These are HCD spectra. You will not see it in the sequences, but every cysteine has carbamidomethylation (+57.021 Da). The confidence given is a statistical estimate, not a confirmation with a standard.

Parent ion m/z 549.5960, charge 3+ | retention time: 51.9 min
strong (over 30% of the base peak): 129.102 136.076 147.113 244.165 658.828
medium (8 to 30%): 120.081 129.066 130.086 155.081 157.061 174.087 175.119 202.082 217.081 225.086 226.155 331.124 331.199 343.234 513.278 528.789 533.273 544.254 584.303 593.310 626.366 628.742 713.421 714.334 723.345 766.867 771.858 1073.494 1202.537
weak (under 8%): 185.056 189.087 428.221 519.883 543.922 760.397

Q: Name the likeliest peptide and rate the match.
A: NSEMENENDKIVPK
Chance of being right: 99%

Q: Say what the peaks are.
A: 129.102 -> y1-H2O, 130.086 -> y1-NH3, 147.113 -> y1, 174.087 -> a2, 185.056 -> b2-NH3, 189.087 -> internal SE-CO, 202.082 -> b2, 217.081 -> internal SE, 226.155 -> y2-H2O, 244.165 -> y2, 331.124 -> b3, 343.234 -> y3, 528.789 -> y9^2, 543.922 -> parent-NH3^3, 544.254 -> parent-NH3^3+i, 584.303 -> y10-H2O^2, 593.310 -> y10^2, 658.828 -> y11^2, 723.345 -> y12^2, 766.867 -> y13^2